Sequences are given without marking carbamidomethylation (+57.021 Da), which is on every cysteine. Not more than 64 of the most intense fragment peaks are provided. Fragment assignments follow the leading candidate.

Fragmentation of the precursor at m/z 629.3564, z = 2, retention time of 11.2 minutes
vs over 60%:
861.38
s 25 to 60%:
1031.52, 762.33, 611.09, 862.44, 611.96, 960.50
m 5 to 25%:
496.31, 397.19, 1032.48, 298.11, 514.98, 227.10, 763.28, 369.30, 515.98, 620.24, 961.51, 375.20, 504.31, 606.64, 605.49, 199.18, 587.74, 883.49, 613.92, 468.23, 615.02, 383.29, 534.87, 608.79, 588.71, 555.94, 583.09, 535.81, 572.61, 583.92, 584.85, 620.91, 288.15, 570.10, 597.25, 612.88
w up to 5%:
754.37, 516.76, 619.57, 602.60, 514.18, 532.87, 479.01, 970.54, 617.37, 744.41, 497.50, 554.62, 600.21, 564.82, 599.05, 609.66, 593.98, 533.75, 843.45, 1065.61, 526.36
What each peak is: y2 (288.15); y3 (375.20); y4 (504.31); y6 (762.33); y7 (861.38); y8 (960.50); y9 (1031.52); b2 (227.10); b3 (298.11); b4 (397.19); b5 (496.31); b7 (754.37); b8 (883.49); b9 (970.54); y6-H2O (744.41); y7-H2O (843.45); b10-H2O (1065.61); a2 (199.18); a4 (369.30); precursor-H2O^2+ (620.24); b5 isotope (497.50); y6 isotope (763.28); y7 isotope (862.44); y8 isotope (961.51); y9 isotope (1032.48)
Interpretation: ILAVVEEESIR (near certain)
PTMs: none; Formula: C55H96N14O19; Mass error: +0.5 ppm; Share of listed intensity explained: 62%; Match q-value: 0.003; Residues whose order the peaks leave open: I10-R11

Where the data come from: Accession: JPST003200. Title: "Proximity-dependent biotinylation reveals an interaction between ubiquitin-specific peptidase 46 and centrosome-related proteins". This sample is of Mus musculus origin. The sample: strain: Neuro2a; material: cells; treatment: biotin; extract: streptavidin pull-down, SDS-PAGE gel slice, in-gel trypsin digest; method: nanoLC C18, LTQ-Orbitrap Velos Pro, data-dependent CID. Enzyme: trypsin. Fragment m/z values are accurate only to about 0.5.